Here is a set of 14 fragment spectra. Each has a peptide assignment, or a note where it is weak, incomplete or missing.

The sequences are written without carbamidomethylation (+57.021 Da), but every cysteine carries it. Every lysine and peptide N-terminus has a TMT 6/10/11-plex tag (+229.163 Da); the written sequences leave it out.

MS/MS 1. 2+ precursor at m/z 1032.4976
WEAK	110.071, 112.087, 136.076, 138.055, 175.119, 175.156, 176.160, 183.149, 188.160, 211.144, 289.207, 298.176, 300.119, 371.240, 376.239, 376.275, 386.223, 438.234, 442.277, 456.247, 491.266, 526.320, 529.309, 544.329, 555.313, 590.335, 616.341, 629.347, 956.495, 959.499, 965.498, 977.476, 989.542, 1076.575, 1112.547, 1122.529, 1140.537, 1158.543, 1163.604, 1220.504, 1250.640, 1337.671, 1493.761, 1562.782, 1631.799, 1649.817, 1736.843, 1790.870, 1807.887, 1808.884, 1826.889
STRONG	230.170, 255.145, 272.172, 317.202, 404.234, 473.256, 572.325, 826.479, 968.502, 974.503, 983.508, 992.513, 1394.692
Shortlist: {"SSS[Phospho]VGSSSSYPISSAVPR": 0.99}
Modifications: phosphorylation on S3 | Taxon: Rattus norvegicus | Observed mass: 2062.981 Da | Residues whose order the peaks leave open: P11-I12
Fragment matches: 175.12 y1, 272.17 y2, 371.24 y3, 442.28 y4, 529.31 y5, 616.34 y6, 826.48 y8, 989.54 y9, 1076.58 y10, 1163.60 y11, 1250.64 y12, 1337.67 y13, 1394.69 y14, 1493.76 y15, 317.20 b1, 404.23 b2, 255.15 y2-NH3, 1562.78 y16-H3PO4, 1649.82 y17-H3PO4, 386.22 b2-H2O, 473.26 b3-H3PO4, 572.33 b4-H3PO4, 629.35 b5-H3PO4, 977.48 b9-H3PO4, 1140.54 b10-H3PO4, 1220.50 b10-H2O, 289.21 a1, 376.24 a2, 983.51 precursor-H3PO4 2+, 183.15 int. PI-CO, 211.14 int. PI, 298.18 int. PIS, 456.25 int. PISSA, 555.31 int. PISSAV, 112.09 immonium R-NH3, 136.08 immonium Y, 230.17 whole tag

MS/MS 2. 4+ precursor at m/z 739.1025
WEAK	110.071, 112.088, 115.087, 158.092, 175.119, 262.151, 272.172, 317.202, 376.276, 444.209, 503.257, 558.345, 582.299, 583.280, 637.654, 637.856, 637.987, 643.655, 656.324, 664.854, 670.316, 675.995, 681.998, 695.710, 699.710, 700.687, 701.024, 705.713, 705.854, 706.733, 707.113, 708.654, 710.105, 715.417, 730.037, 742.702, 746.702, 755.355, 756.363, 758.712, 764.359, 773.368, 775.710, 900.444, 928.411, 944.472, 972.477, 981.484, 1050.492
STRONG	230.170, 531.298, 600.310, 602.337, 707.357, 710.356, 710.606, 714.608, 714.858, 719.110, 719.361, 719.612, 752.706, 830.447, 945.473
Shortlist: {"SVDALDDINRPGSTESGRSS[Phospho]PPSSGR": 0.70, "SVDALDDINRPGSTESGRS[Phospho]SPPSSGR": 0.25}
Too few site-determining ions to place the modification firmly.
Taxon: Rattus norvegicus | Observed mass: 2952.381 Da
Fragment matches (top candidate): 175.12 y1, 503.26 y5, 600.31 y6, 670.32 y19 3+, 708.65 y20 3+, 317.20 b1, 531.30 b3, 602.34 b4, 715.42 b5, 830.45 b6, 945.47 b7, 664.85 b10 2+, 900.44 b15 2+, 972.48 b17 2+, 700.69 b18 3+, 158.09 y1-NH3, 582.30 y6-H2O, 583.28 y6-NH3, 756.36 y8-H3PO4, 764.36 y16-H3PO4 2+, 714.61 precursor-H3PO4 4+, 112.09 immonium R-NH3, 230.17 whole tag, 701.02 b18 3+ iso1, 714.86 precursor-H3PO4 4+ iso1

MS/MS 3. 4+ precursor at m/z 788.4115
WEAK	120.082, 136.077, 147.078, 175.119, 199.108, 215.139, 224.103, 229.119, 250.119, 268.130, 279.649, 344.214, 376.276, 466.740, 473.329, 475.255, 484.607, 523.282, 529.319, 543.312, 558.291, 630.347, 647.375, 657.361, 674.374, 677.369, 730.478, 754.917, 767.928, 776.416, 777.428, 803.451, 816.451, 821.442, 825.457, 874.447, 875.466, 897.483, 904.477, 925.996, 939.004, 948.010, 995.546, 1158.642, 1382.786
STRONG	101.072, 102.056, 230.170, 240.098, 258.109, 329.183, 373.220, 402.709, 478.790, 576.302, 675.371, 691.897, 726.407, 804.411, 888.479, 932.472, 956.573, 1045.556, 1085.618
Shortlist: {"NMTVEQLLTGSPTS[Phospho]PTVEPEKPTR": 0.98}
Modifications: phosphorylation on S14 | Taxon: Rattus norvegicus | Observed mass: 3149.617 Da | Residues whose order the peaks leave open: T9-S11, P12-S14, P15-V17, P19-E20, P22-T23
Fragment matches: 175.12 y1, 373.22 y3, 730.48 y4, 956.57 y6, 478.79 y6 2+, 1085.62 y7, 543.31 y7 2+, 1382.79 y10, 691.90 y10 2+, 874.45 y13 2+, 344.21 b1, 475.26 b2, 576.30 b3, 675.37 b4, 804.41 b5, 932.47 b6, 1045.56 b7, 1158.64 b8, 726.41 y11-H3PO4 2+, 825.46 y13-H3PO4 2+, 897.48 y15-H3PO4 2+, 948.01 y16-H3PO4 2+, 558.29 b3-H2O, 657.36 b4-H2O, 647.38 a4, 776.42 a5, 904.48 a6, 199.11 int. PT, 215.14 int. LT, 229.12 int. VE, 240.10 int. EQ-H2O, 258.11 int. EQ, 101.07 immonium Q, 102.06 immonium E, 230.17 whole tag

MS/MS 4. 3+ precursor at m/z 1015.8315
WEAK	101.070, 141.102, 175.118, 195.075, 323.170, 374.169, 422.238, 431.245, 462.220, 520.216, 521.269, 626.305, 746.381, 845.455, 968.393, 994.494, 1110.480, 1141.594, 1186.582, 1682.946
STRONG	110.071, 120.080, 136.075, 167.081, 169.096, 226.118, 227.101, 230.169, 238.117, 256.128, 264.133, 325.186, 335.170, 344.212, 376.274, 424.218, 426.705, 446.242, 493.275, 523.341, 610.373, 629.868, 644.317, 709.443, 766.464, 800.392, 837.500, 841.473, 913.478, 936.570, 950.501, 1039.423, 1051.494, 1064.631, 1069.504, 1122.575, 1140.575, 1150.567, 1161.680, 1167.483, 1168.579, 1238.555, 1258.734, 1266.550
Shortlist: {"NSGSS[Phospho]PEAAGVPASVS[Phospho]PPQVAGVSFK": 0.55, "NSGSS[Phospho]PEAAGVPAS[Phospho]VSPPQVAGVSFK": 0.25, "NSGS[Phospho]SPEAAGVPASVS[Phospho]PPQVAGVSFK": 0.15, "NSGS[Phospho]SPEAAGVPAS[Phospho]VSPPQVAGVSFK": 0.05}
Too few site-determining ions to place the modification firmly.
Taxon: Rattus norvegicus | Observed mass: 3044.473 Da
Fragment matches (top candidate): 376.27 y1, 523.34 y2, 610.37 y3, 709.44 y4, 766.46 y5, 837.50 y6, 936.57 y7, 1064.63 y8, 1161.68 y9, 1258.73 y10, 629.87 y10 2+, 344.21 b1, 431.25 b2, 968.39 b7, 1039.42 b8, 1167.48 b10, 1266.55 b11, 841.47 y15-H3PO4 2+, 644.32 b5-H3PO4, 1069.50 b10-H3PO4, 1168.58 b11-H3PO4, 1238.56 a11, 141.10 int. PA-CO, 169.10 int. PA, 226.12 int. PQ, 227.10 int. PE, 238.12 int. PAS-H2O, 256.13 int. PAS, 323.17 int. PPQ, 325.19 int. PQV, 422.24 int. PPQV, 493.28 int. PPQVA, 101.07 immonium Q, 120.08 immonium F, 230.17 whole tag

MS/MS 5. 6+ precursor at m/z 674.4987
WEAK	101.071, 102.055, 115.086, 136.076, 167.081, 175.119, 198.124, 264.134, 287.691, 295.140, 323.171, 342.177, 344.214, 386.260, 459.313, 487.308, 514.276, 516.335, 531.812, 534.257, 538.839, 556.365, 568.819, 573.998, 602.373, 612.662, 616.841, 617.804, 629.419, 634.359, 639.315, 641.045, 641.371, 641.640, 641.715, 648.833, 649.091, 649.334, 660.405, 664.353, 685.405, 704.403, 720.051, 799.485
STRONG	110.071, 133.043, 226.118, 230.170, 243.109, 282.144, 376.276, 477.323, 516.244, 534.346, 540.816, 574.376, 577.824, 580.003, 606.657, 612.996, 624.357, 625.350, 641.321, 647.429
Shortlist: {"GCS[Phospho]PPKS[Phospho]PEKPPQSSSSESCPPSPQPTK": 0.20, "GCSPPKS[Phospho]PEKPPQS[Phospho]SSSESCPPSPQPTK": 0.10, "GCSPPKS[Phospho]PEKPPQSS[Phospho]SSESCPPSPQPTK": 0.10, "GCSPPKS[Phospho]PEKPPQSSS[Phospho]SESCPPSPQPTK": 0.10, "none of these": 0.50}
Too few site-determining ions to place the modification firmly.
Observed mass: 4040.949 Da
Fragment matches (top candidate): 376.28 y1, 477.32 y2, 574.38 y3, 287.69 y3 2+, 799.49 y5, 540.82 y8 2+, 664.35 y10 2+, 639.32 b10 3+, 459.31 y2-H2O, 556.37 y3-H2O, 685.41 y4-NH3, 531.81 y8-H2O 2+, 516.24 b3-H3PO4, 617.80 b7-H3PO4 2+, 264.13 int. PPS-H2O, 282.14 int. PPS, 323.17 int. PPQ, 101.07 immonium Q, 102.06 immonium E, 133.04 immonium C(cam), 230.17 whole tag

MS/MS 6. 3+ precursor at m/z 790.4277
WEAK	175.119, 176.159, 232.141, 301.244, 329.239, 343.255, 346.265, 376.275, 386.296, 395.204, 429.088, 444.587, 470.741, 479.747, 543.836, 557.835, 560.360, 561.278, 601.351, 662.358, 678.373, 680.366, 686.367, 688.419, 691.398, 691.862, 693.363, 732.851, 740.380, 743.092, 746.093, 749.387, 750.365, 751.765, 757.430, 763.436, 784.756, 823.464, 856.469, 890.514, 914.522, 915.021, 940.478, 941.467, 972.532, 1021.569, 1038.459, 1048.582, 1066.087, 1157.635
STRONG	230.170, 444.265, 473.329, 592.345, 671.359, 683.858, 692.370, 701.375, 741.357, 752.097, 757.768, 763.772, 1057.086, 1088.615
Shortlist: {"VDNQAKS[Phospho]PTTTQSPK": 0.99}
Modifications: phosphorylation on S7 | Taxon: Rattus norvegicus | Observed mass: 2368.261 Da | Residues whose order the peaks leave open: N3-Q4, A5-K6, P8-T9
Fragment matches: 376.28 y1, 473.33 y2, 560.36 y3, 688.42 y4, 890.51 y6, 1088.62 y8, 329.24 b1, 444.27 b2, 686.37 b4, 557.84 b6 2+, 740.38 b9 2+, 1157.64 y9-H3PO4, 914.52 y13-H3PO4 2+, 592.35 b7-H3PO4 2+, 691.40 b9-H3PO4 2+, 856.47 b12-H3PO4 2+, 301.24 a1, 757.77 precursor-H3PO4 3+, 784.76 precursor-NH3 3+, 230.17 whole tag, 915.02 y13-H3PO4 2+ iso1

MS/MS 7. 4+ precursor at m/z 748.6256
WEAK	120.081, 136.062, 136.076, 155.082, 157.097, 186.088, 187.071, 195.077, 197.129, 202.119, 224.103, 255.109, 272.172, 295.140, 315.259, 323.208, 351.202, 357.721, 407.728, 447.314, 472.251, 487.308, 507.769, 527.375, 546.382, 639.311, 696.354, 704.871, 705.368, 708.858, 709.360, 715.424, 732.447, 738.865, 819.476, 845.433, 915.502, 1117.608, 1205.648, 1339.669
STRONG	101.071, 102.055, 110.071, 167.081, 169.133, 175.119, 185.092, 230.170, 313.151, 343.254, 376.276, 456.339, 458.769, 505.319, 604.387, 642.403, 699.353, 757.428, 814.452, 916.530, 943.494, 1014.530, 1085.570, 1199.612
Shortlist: {"IIADDGEAANAS[Phospho]PGPVSGGSPSQVEK": 0.90, "IIADDGEAANASPGPVS[Phospho]GGSPSQVEK": 0.05}
Too few site-determining ions to place the modification firmly.
Modifications: phosphorylation on S12 | Taxon: Rattus norvegicus | Observed mass: 2990.473 Da | Residues whose order the peaks leave open: A11-S17, G18-S20
Fragment matches (top candidate): 376.28 y1, 505.32 y2, 604.39 y3, 732.45 y4, 819.48 y5, 916.53 y6, 458.77 y6 2+, 1117.61 y9, 343.25 b1, 456.34 b2, 527.38 b3, 642.40 b4, 757.43 b5, 814.45 b6, 943.49 b7, 1014.53 b8, 1085.57 b9, 1199.61 b10, 487.31 y2-H2O, 715.42 y4-NH3, 357.72 y4-H2O 2+, 1339.67 b12-H3PO4, 315.26 a1, 915.50 a7, 155.08 int. PG, 157.10 int. SP-CO, 167.08 int. SP-H2O, 169.13 int. PV-CO, 185.09 int. SP, 186.09 int. AN, 187.07 int. AD, 197.13 int. PV, 295.14 int. PSQ-H2O, 313.15 int. PSQ, 351.20 int. PGPV, 101.07 immonium Q, 102.06 immonium E, 230.17 whole tag

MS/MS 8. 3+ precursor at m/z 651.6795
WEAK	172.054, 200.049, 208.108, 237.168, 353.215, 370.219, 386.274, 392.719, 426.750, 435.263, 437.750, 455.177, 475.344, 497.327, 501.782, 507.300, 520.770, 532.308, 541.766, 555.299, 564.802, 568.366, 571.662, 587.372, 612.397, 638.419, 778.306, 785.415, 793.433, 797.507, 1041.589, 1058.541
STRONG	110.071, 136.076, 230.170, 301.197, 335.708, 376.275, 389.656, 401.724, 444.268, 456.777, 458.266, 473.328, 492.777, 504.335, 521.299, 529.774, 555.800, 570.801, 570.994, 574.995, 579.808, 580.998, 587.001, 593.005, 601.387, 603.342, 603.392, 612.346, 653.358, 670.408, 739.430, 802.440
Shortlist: {"RDNSSLSS[Phospho]PLNPK": 0.50, "RDNSSLS[Phospho]SPLNPK": 0.20, "RDNSS[Phospho]LSSPLNPK": 0.15, "RDNS[Phospho]SLSSPLNPK": 0.05}
Too few site-determining ions to place the modification firmly.
Taxon: Rattus norvegicus | Observed mass: 1952.017 Da
Fragment matches (top candidate): 376.28 y1, 473.33 y2, 237.17 y2 2+, 587.37 y3, 797.51 y5, 386.27 b1, 1058.54 b8-H3PO4, 529.77 b8-H3PO4 2+, 230.17 whole tag

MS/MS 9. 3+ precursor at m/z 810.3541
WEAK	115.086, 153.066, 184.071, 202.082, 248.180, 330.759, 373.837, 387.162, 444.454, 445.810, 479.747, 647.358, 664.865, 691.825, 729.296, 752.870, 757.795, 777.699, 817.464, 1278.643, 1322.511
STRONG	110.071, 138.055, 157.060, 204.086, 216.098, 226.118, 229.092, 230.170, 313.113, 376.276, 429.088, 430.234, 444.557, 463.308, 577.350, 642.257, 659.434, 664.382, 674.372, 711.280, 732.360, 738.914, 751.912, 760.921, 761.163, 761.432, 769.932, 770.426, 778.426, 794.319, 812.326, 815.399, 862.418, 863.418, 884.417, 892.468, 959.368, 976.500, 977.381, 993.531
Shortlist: {"MS[Phospho]GGSTM[Oxidation]SSGGGNTNNSNSK": 0.98}
Modifications: phosphorylation on S2 and oxidation on M7 | Taxon: Rattus norvegicus | Observed mass: 2428.040 Da | Residues whose order the peaks leave open: M1-G4, T6-M7
Fragment matches: 376.28 y1, 463.31 y2, 577.35 y3, 664.38 y4, 778.43 y5, 892.47 y6, 993.53 y7, 1278.64 y11, 642.26 b4, 729.30 b5, 977.38 b7, 1322.51 b12, 647.36 y4-NH3, 976.50 y7-NH3, 430.23 b2-H3PO4, 711.28 b5-H2O, 732.36 b6-H3PO4, 812.33 b6-H2O, 959.37 b7-H2O, 777.70 precursor-H3PO4 3+, 184.07 int. NS-H2O, 202.08 int. NS, 216.10 int. NT, 229.09 int. NN, 387.16 int. GNTN, 230.17 whole tag

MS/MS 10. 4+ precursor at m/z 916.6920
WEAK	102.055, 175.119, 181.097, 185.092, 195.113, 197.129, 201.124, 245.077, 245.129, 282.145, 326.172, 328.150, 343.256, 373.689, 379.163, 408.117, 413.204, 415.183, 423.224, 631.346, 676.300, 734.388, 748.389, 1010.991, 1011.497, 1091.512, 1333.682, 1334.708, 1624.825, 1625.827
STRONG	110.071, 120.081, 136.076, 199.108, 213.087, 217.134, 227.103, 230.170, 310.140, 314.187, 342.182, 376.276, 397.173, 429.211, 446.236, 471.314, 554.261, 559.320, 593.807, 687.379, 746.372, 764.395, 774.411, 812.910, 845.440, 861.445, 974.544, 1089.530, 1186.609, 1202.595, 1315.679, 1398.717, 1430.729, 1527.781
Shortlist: {"LQCDVEDIIT[Phospho]PEPETSPPFPDLSSQLPSSR": 0.90, "LQCDVEDIITPEPETS[Phospho]PPFPDLSSQLPSSR": 0.05}
Too few site-determining ions to place the modification firmly.
Modifications: phosphorylation on T10 | Taxon: Rattus norvegicus | Observed mass: 3662.739 Da | Residues whose order the peaks leave open: E6-I8, T10-S16, P20-L22, P27-S29
Fragment matches (top candidate): 175.12 y1, 446.24 y4, 559.32 y5, 687.38 y6, 774.41 y7, 861.45 y8, 1186.61 y11, 593.81 y11 2+, 1333.68 y12, 1430.73 y13, 1527.78 y14, 764.40 y14 2+, 343.26 b1, 471.31 b2, 631.35 b3, 746.37 b4, 845.44 b5, 1202.60 b8, 1315.68 b9, 429.21 y4-NH3, 1398.72 b10-H3PO4, 1624.83 b12-H3PO4, 185.09 int. SP, 195.11 int. PP, 199.11 int. PE-CO, 201.12 int. LS, 213.09 int. PD, 217.13 int. PF-CO, 227.10 int. PE, 245.08 int. ED, 245.13 int. PF, 282.15 int. SPP, 310.14 int. PET-H2O, 326.17 int. PDL, 328.15 int. PET, 342.18 int. PPF, 408.12 int. T[Phospho]PE, 413.20 int. PDLS, 415.18 int. PETS, 554.26 int. PPFPD, 102.06 immonium E, 120.08 immonium F, 230.17 whole tag, 1625.83 b12-H3PO4 iso1

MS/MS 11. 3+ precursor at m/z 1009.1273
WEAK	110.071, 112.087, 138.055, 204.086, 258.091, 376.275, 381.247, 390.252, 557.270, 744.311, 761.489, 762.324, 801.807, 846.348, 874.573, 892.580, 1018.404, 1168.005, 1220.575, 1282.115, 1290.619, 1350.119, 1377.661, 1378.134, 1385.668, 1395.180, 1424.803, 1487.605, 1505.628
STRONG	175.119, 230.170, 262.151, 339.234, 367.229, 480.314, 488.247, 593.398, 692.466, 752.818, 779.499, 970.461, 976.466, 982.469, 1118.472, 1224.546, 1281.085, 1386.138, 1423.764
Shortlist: {"HLLVSISEEGEPCCSETGRS[Phospho]PESR": 0.85, "none of these": 0.15}
Modifications: phosphorylation on S20 | Taxon: Rattus norvegicus | Observed mass: 3024.360 Da | Residues whose order the peaks leave open: S7-E11, P12-S20, P21-E22
Fragment matches: 175.12 y1, 262.15 y2, 488.25 y4, 801.81 y13 2+, 367.23 b1, 480.31 b2, 593.40 b3, 692.47 b4, 779.50 b5, 390.25 b5 2+, 892.58 b6, 1423.76 b11, 557.27 y5-H3PO4, 752.82 y13-H3PO4 2+, 1018.40 y18-H3PO4 2+, 1118.47 y20-H3PO4 2+, 1168.01 y21-H3PO4 2+, 1224.55 y22-H3PO4 2+, 1281.09 y23-H3PO4 2+, 761.49 b5-H2O, 381.25 b5-H2O 2+, 874.57 b6-H2O, 1220.58 b20-H3PO4 2+, 339.23 a1, 976.47 precursor-H3PO4 3+, 258.09 int. PC, 110.07 immonium H, 112.09 immonium R-NH3, 230.17 whole tag

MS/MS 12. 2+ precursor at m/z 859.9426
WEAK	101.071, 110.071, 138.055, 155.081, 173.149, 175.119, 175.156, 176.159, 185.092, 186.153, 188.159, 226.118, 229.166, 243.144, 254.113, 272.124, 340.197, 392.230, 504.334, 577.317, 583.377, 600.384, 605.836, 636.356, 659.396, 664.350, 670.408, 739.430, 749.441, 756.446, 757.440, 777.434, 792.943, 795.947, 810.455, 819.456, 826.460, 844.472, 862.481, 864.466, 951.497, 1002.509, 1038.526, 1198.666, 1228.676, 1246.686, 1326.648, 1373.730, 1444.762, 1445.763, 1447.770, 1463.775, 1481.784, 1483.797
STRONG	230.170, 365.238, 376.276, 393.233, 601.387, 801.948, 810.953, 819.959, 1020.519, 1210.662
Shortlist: {"YPSSISSS[Phospho]PQK": 0.99}
Modifications: phosphorylation on S8 | Observed mass: 1717.871 Da | Residues whose order the peaks leave open: P2-S3
Fragment matches: 376.28 y1, 504.33 y2, 601.39 y3, 1326.65 y10, 393.23 b1, 577.32 b3, 664.35 b4, 777.43 b5, 864.47 b6, 951.50 b7, 583.38 y3-H2O, 670.41 y4-H3PO4, 757.44 y5-H3PO4, 844.47 y6-H3PO4, 1228.68 y10-H3PO4, 1020.52 b8-H3PO4, 365.24 a1, 636.36 a4, 749.44 a5, 810.95 precursor-H3PO4 2+, 185.09 int. PS, 226.12 int. PQ, 254.11 int. PSS-H2O, 272.12 int. PSS, 101.07 immonium Q, 230.17 whole tag

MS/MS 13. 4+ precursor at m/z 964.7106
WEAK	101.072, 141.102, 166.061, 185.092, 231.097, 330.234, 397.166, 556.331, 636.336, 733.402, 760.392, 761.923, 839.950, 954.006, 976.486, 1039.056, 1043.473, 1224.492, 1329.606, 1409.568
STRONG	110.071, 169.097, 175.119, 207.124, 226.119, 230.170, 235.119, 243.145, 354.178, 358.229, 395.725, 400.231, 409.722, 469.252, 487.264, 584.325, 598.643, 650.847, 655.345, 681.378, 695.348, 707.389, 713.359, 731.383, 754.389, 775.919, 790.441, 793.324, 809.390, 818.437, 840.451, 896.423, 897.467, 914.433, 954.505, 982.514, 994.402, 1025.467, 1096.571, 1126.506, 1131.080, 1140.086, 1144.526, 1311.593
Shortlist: {"QPEPHPGSLQLHQDLGLDSPAGQTESNPES[Phospho]PQR": 0.98}
Modifications: phosphorylation on S30 | Taxon: Rattus norvegicus | Observed mass: 3854.813 Da | Residues whose order the peaks leave open: P2-E3, P6-Q10, P20-A21, G22-Q23, T24-E25, S26-N27, P28-S30, P31-Q32
Fragment matches: 175.12 y1, 400.23 y3, 793.32 y6, 397.17 y6 2+, 994.40 y8, 1224.49 y10, 1409.57 y12, 358.23 b1, 584.33 b3, 681.38 b4, 818.44 b5, 409.72 b5 2+, 650.85 b10 2+, 707.39 b11 2+, 775.92 b12 2+, 839.95 b13 2+, 897.47 b14 2+, 598.64 b14 3+, 954.01 b15 2+, 636.34 b15 3+, 982.51 b16 2+, 655.35 b16 3+, 1039.06 b17 2+, 1096.57 b18 2+, 731.38 b18 3+, 1140.09 b19 2+, 760.39 b19 3+, 469.25 y4-H3PO4, 695.35 y6-H3PO4, 809.39 y7-H3PO4, 896.42 y8-H3PO4, 1025.47 y9-H3PO4, 1126.51 y10-H3PO4, 1311.59 y12-H3PO4, 954.51 b7-H2O, 1131.08 b19-H2O 2+, 330.23 a1, 556.33 a3, 790.44 a5, 141.10 int. PA-CO, 169.10 int. PA, 185.09 int. SP, 207.12 int. PH-CO, 226.12 int. PQ, 231.10 int. TE, 235.12 int. PH, 354.18 int. PAGQ, 101.07 immonium Q, 110.07 immonium H, 230.17 whole tag, 840.45 b13 2+ iso1

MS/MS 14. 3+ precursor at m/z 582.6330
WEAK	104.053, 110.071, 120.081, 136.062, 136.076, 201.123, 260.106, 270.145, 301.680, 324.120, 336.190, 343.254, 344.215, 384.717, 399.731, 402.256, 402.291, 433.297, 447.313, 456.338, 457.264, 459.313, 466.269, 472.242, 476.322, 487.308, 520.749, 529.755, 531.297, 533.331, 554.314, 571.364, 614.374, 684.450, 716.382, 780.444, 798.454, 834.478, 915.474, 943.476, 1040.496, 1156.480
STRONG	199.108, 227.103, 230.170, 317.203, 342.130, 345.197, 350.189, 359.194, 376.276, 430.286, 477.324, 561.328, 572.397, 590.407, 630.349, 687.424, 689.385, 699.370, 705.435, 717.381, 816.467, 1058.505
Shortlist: {"SLMS[Phospho]SPEDLTK": 0.60, "SLMSS[Phospho]PEDLTK": 0.40}
Too few site-determining ions to place the modification firmly.
Taxon: Rattus norvegicus | Observed mass: 1744.877 Da
Fragment matches (top candidate): 376.28 y1, 477.32 y2, 590.41 y3, 705.44 y4, 834.48 y5, 466.27 y6 2+, 317.20 b1, 430.29 b2, 561.33 b3, 1156.48 b8, 459.31 y2-H2O, 572.40 y3-H2O, 687.42 y4-H2O, 344.22 y4-H2O 2+, 816.47 y5-H2O, 457.26 y6-H2O 2+, 630.35 b4-H3PO4, 717.38 b5-H3PO4, 943.48 b7-H3PO4, 1058.51 b8-H3PO4, 402.29 a2, 533.33 a3, 199.11 int. PE-CO, 227.10 int. PE, 324.12 int. PED-H2O, 342.13 int. PED, 104.05 immonium M, 230.17 whole tag

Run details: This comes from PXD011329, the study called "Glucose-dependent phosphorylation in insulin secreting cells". The sample analysed here came from Rattus norvegicus. Proteolytic enzyme: trypsin. The peptides were measured on LTQ Orbitrap Elite.